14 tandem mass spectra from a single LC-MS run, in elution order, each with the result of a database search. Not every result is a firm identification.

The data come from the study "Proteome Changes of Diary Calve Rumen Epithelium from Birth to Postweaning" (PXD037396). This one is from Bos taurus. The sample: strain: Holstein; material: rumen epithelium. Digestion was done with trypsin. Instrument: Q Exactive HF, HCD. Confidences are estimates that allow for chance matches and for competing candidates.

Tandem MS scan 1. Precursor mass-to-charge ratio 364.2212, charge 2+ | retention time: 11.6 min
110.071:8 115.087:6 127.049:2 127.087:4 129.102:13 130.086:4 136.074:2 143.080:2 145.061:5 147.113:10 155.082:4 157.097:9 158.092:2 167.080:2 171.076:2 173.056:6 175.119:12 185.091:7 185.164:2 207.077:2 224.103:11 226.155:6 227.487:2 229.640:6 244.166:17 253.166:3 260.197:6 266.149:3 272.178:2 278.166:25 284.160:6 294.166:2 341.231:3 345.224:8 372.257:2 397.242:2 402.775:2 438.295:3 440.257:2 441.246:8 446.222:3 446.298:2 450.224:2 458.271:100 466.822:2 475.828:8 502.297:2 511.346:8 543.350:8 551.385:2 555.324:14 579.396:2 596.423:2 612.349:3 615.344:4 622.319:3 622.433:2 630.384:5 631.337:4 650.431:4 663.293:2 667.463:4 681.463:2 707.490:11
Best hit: PSPSVIK, leaning
Ions assigned:
y1-H2O+ 129.102
y1+ 147.113
a2+ 157.097
y5+ 543.350
b2+ 185.091
y2+ 260.197
y6+ 630.384
y1-NH3+ 130.086
y4+ 446.298
y5++ 272.178
b2-H2O+ 167.080

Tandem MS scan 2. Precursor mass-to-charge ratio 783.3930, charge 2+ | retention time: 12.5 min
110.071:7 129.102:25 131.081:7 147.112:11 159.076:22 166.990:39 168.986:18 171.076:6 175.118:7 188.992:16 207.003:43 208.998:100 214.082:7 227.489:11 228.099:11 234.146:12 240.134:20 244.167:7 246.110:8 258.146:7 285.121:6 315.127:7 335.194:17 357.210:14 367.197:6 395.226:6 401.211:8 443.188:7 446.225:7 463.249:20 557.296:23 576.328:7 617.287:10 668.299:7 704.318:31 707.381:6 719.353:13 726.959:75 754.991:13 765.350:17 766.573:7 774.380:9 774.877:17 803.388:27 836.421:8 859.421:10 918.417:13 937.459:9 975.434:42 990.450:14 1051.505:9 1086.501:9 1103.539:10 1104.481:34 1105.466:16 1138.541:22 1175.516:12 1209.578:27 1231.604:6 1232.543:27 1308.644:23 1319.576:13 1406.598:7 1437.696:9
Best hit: KEVASNTEMIQTSK, confident
Elemental formula: C64H112N18O25S
Ions assigned:
y11+ 1209.578
y1-H2O+ 129.102
y12+ 1308.644
y10+ 1138.541
b2-H2O+ 240.134
y4+ 463.249
parent-NH3++ 774.877
y3+ 335.194
b9+ 990.450
b3+ 357.210
y13++ 719.353
y2+ 234.146
y1+ 147.112
b10+ 1103.539
b8+ 859.421
parent-H2O++ 774.380
y9+ 1051.505
y13+ 1437.696
y8+ 937.459
b10-NH3+ 1086.501
y7+ 836.421
b2+ 258.146
y5+ 576.328
y4-NH3+ 446.225
b11+ 1231.604
y6+ 707.381

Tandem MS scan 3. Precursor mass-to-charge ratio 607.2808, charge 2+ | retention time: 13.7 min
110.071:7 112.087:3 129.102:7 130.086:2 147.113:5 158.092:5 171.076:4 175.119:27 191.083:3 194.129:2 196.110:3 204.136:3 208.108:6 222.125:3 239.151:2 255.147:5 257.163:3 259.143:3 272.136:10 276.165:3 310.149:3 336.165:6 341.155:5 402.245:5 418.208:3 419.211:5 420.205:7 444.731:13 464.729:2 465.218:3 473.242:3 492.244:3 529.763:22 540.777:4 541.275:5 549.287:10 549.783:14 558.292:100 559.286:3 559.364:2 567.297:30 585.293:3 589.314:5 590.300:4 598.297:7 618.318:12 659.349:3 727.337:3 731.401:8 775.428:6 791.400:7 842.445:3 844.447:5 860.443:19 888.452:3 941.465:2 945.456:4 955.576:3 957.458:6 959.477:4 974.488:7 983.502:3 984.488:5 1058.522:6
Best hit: RDS[Phospho]SEVALTR, confident
Elemental formula: C45H81N16O21P
Ions assigned:
parent-H3PO4++ 558.292
y1+ 175.119
b2+ 272.136
y7+ 775.428
y8-H3PO4+ 844.447
y1-NH3+ 158.092
b3-H3PO4+ 341.155
y9-H3PO4+ 959.477
immonium R-NH3 112.087
y2-NH3+ 259.143
b7-H3PO4+ 727.337
y2+ 276.165
b9-H3PO4+ 941.465
y5+ 559.364

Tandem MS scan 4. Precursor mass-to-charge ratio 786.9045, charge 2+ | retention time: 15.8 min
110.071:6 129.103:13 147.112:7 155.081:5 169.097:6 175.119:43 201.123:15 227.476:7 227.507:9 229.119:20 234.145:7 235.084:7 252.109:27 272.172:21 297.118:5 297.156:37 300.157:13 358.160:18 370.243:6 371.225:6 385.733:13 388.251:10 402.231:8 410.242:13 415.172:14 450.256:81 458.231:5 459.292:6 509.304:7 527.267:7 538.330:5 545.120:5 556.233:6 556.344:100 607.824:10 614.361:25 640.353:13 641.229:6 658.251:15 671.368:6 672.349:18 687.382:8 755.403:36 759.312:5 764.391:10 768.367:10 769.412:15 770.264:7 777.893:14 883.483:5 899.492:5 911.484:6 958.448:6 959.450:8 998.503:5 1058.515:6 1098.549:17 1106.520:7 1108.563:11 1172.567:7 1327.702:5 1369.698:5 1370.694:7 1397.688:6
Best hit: VEEVTDERPQTIR selected as M+1, confident
Elemental formula: C65H110N20O25
Ions assigned:
y7++ 450.256
y1+ 175.119
y5+ 614.361
b2+ 229.119
b3+ 358.160
y11++ 672.349
y9-NH3+ 1098.549
a2+ 201.123
parent-NH3++ 777.893
y6++ 385.733
y10++ 607.824
b8+ M+1 959.450
a12+ M+1 1370.694
b12+ 1397.688
b8+ 958.448
a12+ 1369.698

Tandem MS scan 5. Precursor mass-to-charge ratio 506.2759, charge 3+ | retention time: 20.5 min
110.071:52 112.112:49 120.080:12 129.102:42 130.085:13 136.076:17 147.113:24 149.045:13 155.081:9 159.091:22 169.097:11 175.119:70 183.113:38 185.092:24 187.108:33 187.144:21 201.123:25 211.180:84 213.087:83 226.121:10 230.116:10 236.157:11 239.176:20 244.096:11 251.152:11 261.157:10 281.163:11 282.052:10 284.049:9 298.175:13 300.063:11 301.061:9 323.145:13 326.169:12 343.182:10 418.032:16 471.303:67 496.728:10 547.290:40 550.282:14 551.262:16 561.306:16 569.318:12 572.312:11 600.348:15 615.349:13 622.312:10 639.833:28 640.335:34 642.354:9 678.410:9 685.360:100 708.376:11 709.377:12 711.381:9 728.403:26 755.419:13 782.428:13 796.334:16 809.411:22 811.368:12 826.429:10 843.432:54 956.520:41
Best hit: [Delta:H(2)C(2)]-VLGQHLDQEPAKR, tentative
Ions assigned:
a2+ 211.180
y1+ 175.119
y4+ 471.303
y7+ 843.432
immonium H 110.071
y8+ 956.520
y9++ 547.290
y11++ M+1 640.335
y11++ 639.833
y6+ 728.403
b2+ 239.176
b5+ 561.306
y5+ 600.348
int GQH 323.145
y4++ 236.157
b5++ 281.163
y6-NH3+ 711.381

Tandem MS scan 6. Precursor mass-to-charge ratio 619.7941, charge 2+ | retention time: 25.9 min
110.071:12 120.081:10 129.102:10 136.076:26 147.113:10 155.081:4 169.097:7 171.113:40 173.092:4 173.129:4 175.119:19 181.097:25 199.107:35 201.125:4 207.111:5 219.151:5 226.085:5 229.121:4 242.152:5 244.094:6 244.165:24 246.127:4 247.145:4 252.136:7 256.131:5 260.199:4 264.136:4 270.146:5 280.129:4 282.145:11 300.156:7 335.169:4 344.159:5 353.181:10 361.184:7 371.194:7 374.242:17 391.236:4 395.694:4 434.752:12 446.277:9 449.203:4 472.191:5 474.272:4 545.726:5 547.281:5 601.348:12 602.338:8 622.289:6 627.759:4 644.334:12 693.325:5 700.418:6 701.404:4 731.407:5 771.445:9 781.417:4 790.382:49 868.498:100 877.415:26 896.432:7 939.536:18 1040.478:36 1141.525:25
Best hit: PTYSPASWSSR, confident
Elemental formula: C55H79N15O18
Ions assigned:
y7+ 790.382
a2+ 171.113
y9+ 1040.478
b2+ 199.107
immonium Y 136.076
y8+ 877.415
y10+ 1141.525
b2-H2O+ 181.097
y1+ 175.119
int PA 169.097
y5+ 622.289
y6+ 693.325
b3-H2O+ 344.159
int SPA 256.131
y7++ 395.694
b4+ 449.203

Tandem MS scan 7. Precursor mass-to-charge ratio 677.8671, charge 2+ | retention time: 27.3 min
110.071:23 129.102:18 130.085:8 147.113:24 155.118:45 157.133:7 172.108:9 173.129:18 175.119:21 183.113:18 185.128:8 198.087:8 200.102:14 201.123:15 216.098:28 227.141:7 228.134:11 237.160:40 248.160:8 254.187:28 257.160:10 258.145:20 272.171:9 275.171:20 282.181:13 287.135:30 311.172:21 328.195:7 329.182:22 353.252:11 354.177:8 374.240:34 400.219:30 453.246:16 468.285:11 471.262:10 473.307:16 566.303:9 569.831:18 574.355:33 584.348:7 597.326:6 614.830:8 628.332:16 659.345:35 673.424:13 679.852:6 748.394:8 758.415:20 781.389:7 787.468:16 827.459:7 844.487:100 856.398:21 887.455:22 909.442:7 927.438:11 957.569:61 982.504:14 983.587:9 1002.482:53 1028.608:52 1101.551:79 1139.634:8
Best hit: [Delta:H(2)C(2)]-VKVDEVGGEALGR, leaning
Ions assigned:
y11+ 1101.551
y10+ 1002.482
b2-NH3+ 237.160
y7+ 659.345
b2+ 254.187
y9+ 887.455
y1+ 175.119
y8+ 758.415
b3+ 353.252
b4+ 468.285
y3-NH3+ 328.195
b5+ 597.326

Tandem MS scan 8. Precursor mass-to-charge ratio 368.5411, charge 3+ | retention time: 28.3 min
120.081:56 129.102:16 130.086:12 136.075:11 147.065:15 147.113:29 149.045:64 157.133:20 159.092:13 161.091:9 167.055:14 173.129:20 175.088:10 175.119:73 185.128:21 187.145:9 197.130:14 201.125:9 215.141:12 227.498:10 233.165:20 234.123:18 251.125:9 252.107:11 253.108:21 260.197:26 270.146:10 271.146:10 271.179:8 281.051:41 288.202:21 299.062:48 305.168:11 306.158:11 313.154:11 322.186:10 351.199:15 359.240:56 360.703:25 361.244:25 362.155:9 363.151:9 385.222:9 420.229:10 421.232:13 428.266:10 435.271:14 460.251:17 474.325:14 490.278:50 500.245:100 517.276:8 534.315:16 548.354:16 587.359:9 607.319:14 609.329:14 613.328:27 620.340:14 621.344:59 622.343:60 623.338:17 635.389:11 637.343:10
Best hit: LRDDIMALR selected as M+1, confident
Elemental formula: C46H83N15O14S
Ions assigned:
b4+ 500.245
y1+ 175.119
y3+ 359.240
y4+ 490.278
b5+ 613.328
y2+ 288.202
b3+ 385.222
y2-NH3+ 271.179

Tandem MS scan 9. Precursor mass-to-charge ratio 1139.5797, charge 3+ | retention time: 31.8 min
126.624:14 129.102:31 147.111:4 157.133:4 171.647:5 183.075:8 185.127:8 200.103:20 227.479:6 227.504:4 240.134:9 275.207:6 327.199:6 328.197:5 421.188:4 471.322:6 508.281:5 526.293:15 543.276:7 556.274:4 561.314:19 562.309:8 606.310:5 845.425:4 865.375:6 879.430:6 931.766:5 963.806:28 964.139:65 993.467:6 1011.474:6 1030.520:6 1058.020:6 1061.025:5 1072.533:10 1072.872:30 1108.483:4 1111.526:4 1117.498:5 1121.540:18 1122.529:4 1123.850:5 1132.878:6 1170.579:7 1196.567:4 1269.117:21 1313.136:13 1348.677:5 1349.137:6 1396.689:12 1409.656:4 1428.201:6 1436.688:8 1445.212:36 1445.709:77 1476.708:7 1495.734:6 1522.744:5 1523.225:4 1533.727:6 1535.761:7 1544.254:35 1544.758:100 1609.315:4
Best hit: AQKPTPPASPTPQPAQERPPSSPVYEDAAPFR selected as M+2, fairly confident
Elemental formula: C152H232N42O48
Ions assigned:
y29++ M+1 1544.758
y27++ M+1 1445.709
y27++ 1445.212
y29++ 1544.254
y30+++ M+1 1072.872
y23++ 1269.117
b2+ 200.103
y5+ 561.314
y20++ 1121.540
b5+ 526.293
y26++ 1396.689
y30+++ 1072.533
int AAP 240.134
b2-NH3+ 183.075
y27-NH3++ 1436.688
y29-NH3++ 1535.761
y28++ 1495.734
b20-NH3++ 1030.520
int KPT 327.199
b5-H2O+ 508.281
b3+ 328.197

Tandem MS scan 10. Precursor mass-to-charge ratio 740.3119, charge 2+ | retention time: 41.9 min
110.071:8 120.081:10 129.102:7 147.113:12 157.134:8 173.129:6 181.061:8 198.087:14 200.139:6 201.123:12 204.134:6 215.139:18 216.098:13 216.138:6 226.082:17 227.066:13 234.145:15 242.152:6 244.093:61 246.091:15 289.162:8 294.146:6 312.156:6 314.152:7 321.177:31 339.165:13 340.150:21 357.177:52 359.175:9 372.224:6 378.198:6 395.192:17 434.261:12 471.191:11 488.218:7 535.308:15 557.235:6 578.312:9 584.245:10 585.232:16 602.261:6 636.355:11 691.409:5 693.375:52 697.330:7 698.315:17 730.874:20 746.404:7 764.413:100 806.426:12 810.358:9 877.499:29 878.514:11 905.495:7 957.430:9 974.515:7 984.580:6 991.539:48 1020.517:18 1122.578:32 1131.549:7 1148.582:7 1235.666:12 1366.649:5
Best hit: QSFC[Carbamidomethyl]FTNFEN[Deamidated]GK, tentative / DQIPGSDSDEDSSK, doubtful / QSFC[Carbamidomethyl]FTN[Deamidated]FENGK, doubtful
Ions assigned for the first candidate:
b2-H2O+ 198.087
b2+ 216.098
y1+ 147.113
immonium F 120.081
y8+ 957.430
y7+ 810.358
y1-H2O+ 129.102
y2+ 204.134

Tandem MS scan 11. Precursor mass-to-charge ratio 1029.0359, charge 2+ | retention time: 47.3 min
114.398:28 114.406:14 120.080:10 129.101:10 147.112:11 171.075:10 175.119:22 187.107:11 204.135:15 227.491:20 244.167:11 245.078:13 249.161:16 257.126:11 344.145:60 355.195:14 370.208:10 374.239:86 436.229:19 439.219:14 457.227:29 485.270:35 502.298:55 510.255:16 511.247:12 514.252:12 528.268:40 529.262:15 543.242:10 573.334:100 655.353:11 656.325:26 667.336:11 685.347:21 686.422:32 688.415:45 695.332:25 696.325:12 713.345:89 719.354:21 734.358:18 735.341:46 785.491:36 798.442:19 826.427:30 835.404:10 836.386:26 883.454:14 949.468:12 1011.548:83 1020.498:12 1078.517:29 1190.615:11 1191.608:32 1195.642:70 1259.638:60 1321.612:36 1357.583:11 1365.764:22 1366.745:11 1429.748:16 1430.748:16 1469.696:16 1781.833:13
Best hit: no reliable match

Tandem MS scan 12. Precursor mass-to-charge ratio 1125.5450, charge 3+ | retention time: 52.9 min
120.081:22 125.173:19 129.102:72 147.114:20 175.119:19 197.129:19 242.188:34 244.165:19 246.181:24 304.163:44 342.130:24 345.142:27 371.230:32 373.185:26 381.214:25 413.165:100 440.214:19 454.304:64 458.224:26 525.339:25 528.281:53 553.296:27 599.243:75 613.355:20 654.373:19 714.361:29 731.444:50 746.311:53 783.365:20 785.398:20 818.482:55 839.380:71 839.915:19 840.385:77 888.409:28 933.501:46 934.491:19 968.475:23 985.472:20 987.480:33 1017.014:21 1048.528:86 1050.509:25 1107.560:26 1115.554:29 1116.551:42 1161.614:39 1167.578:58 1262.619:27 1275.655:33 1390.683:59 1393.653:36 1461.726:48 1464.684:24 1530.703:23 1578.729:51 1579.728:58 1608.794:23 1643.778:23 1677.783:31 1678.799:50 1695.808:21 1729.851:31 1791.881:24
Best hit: LKELEC[Carbamidomethyl]DVKDYGDLSFADNLDDSPFQIVK selected as M+1, confident
Elemental formula: C149H229N35O52S
Ions assigned:
y9+ 1048.528
y1-H2O+ 129.102
y12+ 1390.683
y7+ 818.482
y6+ 731.444
b14+ 1678.799
y13+ 1461.726
y8+ 933.501
y10+ 1161.614
b11+ 1393.653
b2+ 242.188
b8+ 987.480
y11+ 1275.655
b3+ 371.230
y15-H2O+ 1677.783
b7+ 888.409
int DVKD 458.224
int PFQ 373.185
y2+ 246.181
y16-NH3+ 1791.881
y14+ 1608.794
immonium F 120.081
y15+ 1695.808
b13++ 783.365
y1+ 147.114
b5+ 613.355
b14++ 839.915
y4++ 244.165

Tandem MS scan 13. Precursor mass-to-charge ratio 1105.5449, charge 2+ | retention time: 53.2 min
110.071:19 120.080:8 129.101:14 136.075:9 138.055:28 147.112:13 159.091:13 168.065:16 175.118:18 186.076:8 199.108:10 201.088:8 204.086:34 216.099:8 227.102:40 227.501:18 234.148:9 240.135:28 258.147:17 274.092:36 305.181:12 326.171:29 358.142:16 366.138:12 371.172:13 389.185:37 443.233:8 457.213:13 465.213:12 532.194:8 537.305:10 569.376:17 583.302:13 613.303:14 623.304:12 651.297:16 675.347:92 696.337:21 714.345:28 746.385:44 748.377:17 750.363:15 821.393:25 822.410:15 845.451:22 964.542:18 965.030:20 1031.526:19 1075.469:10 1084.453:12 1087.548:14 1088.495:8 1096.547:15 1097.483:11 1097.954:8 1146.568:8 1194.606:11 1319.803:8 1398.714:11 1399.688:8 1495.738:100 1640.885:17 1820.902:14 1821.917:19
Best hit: EKMPEVPGFYWVAPC[Carbamidomethyl]ISAK selected as M+1, confident
Elemental formula: C103H153N23O27S2
Ions assigned:
y13+ 1495.738
y6+ 675.347
y7+ 746.385
int PE 227.102
b3+ 389.185
int PEV 326.171
b6+ 714.345
b2-H2O+ 240.135
y8+ 845.451
b6-H2O+ 696.337
y9+ 1031.526
y16+ M+1 1821.917
y13++ 748.377
b2+ 258.147
int MPE 358.142
parent-NH3++ 1096.547
int PGFYWV 750.363
y16+ 1820.902
y1-H2O+ 129.101
b3-H2O+ 371.172
int MPEV 457.213
immonium W 159.091
y1+ 147.112
y3+ 305.181
int PGFY 465.213
y10+ 1194.606
int PE-CO 199.108
immonium Y 136.075
immonium F 120.080

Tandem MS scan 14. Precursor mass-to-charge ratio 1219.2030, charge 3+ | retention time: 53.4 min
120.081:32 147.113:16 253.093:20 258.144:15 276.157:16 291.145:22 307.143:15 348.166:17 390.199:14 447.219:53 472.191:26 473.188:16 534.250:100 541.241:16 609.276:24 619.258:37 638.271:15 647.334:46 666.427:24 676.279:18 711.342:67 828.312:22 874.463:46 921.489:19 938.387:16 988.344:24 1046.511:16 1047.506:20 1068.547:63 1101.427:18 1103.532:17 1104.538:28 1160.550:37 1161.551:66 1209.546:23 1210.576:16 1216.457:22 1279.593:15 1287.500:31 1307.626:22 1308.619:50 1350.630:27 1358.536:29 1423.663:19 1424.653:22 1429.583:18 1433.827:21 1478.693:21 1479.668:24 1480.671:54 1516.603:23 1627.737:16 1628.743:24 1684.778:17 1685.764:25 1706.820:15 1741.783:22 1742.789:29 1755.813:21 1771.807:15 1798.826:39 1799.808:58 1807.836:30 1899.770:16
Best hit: HDPTFLPLFPEESSASPSQASAAADLC[Carbamidomethyl]GDDSFC[Carbamidomethyl]K selected as M+1, confident
Elemental formula: C157H232N40O57S2
Ions assigned:
b6+ 711.342
b9+ 1068.547
immonium F 120.081
y11+ 1287.500
y12+ 1358.536
y8+ 988.344
y14+ 1516.603
y10+ 1216.457
y7+ 828.312
b16+ 1755.813
b2+ 253.093
b12+ 1423.663
b8+ 921.489
y13+ 1429.583
y9+ 1101.427
y4+ 541.241
y1+ 147.113
y18+ 1899.770
y2+ 307.143